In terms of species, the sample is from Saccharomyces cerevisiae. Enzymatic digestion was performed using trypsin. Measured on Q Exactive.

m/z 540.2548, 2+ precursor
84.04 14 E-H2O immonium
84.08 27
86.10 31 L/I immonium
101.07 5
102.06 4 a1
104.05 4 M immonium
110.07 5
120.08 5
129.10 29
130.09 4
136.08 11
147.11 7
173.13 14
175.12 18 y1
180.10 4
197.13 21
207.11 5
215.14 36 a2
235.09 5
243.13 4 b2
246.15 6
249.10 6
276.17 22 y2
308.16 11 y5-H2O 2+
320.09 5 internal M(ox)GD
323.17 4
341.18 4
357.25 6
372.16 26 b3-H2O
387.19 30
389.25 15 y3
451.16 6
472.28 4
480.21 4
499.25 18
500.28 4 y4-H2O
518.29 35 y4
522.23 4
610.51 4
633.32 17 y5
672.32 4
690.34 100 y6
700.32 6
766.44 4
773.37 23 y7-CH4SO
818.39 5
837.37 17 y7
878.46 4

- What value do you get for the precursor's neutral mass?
  The m/z less the proton mass (1.00728), all multiplied by 2, is 1078.495 Da.

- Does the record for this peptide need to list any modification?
  Yes, specifically oxidation on M3.

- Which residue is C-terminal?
  R, that is, arginine.

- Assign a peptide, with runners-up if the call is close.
  ELM(ox)GDELTR
Certainty: 0.99

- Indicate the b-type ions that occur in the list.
  b2.